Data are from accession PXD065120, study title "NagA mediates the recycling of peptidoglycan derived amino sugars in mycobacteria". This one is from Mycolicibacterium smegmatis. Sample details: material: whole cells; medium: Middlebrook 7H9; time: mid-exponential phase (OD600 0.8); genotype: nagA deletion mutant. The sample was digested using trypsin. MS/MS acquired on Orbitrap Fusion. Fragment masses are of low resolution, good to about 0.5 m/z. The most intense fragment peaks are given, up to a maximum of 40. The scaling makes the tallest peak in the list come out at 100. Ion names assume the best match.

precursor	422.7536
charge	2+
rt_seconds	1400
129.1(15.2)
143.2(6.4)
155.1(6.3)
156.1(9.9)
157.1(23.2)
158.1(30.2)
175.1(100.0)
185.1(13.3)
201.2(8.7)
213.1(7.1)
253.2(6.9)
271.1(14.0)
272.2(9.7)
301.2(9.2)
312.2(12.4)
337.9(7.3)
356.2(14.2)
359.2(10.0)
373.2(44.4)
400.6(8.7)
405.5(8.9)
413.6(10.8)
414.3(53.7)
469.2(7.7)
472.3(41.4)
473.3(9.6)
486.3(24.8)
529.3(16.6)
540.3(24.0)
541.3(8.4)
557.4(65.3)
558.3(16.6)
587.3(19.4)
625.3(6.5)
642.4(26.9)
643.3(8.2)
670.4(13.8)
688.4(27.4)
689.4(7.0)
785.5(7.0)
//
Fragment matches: 175.1 is y1+ +R, 359.2 is y3+ +AI, 472.3 is y4+ +L, 587.3 is y5+ +D, 688.4 is y6+ +T, 373.2 is b3+ +RTD, 486.3 is b4+ +L, 557.4 is b5+ +A, 670.4 is b6+ +I, 157.1 is y1-H2O+, 158.1 is y1-NH3+, 356.2 is b3-NH3+, 469.2 is b4-NH3+, 540.3 is b5-NH3+, 129.1 is a1+, 529.3 is a5+, 642.4 is a6+, 413.6 is parent-H2O++, 473.3 is y4+ isotope, 541.3 is b5-NH3+ isotope, 558.3 is b5+ isotope, 689.4 is y6+ isotope
Best hit: RTDLAIR
Confidence: secure
Mods: none
Calculated mass: 843.4926 Da
Precursor mass error: -0.0 ppm
Explained intensity: 73%
Backbone bonds with an ion: 6 of 6
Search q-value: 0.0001
Measured neutral mass: 843.493 Da
Order taken from the database: none